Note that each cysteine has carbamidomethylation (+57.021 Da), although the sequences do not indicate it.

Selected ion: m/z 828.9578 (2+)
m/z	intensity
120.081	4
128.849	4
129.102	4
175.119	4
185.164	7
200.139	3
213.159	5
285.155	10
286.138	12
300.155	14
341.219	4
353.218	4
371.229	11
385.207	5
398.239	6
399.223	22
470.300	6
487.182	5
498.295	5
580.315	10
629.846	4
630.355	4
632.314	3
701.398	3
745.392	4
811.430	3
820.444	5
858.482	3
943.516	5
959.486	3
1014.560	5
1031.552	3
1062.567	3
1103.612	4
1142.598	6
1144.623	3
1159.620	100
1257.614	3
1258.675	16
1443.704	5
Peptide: VN[+0.9840]AIVPGFLLTNQNR - 95%
PTMs: deamidation on N2
Molecular formula: C74H121N21O22
Error: +0.9 ppm
Matched intensity: 72%
Neutral mass: 1655.901 Da
What each peak is:
ion	m/z
y1+	175.119
y5+	632.314
y6+	745.392
y7+	858.482
y9+	1062.567
y10+	1159.620
y10++	580.315
y11+	1258.675
y11++	629.846
b3+	286.138
b4+	399.223
b5+	498.295
y10-NH3+	1142.598
a4+	371.229
prec-NH3++	820.444
int. IV-CO	185.164
int. IV	213.159
int. N[+0.9840]AI	300.155
immonium F	120.081

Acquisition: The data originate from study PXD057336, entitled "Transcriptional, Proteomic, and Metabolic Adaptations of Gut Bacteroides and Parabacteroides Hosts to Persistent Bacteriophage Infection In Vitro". Proteins were digested with trypsin. Fragmentation by HCD; spectra measured on Orbitrap Exploris 480.